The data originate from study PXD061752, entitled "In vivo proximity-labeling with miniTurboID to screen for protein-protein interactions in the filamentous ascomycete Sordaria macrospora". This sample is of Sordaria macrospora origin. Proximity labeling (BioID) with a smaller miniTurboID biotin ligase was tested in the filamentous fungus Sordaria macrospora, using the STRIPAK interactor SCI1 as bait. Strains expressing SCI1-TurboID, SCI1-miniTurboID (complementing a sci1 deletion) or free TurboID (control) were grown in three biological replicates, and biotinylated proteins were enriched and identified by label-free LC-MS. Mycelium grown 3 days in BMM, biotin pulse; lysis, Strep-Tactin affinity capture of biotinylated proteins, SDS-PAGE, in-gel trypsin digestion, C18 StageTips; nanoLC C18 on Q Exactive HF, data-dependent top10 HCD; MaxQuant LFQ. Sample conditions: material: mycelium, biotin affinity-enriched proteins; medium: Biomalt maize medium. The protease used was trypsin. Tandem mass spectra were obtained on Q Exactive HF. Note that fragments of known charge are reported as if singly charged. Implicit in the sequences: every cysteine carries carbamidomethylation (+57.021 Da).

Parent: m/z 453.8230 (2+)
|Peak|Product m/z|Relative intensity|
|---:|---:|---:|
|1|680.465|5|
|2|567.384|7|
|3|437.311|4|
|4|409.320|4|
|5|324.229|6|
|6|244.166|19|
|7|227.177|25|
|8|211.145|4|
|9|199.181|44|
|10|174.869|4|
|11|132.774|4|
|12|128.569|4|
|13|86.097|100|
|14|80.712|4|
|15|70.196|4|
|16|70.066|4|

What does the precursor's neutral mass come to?
Neutral mass = 2 × (m/z − 1.00728) = 905.631 Da.

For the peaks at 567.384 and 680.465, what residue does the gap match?
The match is leucine or isoleucine (L/I): gap 113.081, residue mass 113.084.

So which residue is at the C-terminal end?
It is lysine (K).

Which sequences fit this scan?
LILPLLPK, 0.95

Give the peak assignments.
ion	m/z
immonium L/I	86.097
a2	199.181
b2	227.177
y2	244.166
y5	567.384
internal ILP	324.229
y6	680.465
immonium P	70.066
internal LP	211.145
b4	437.311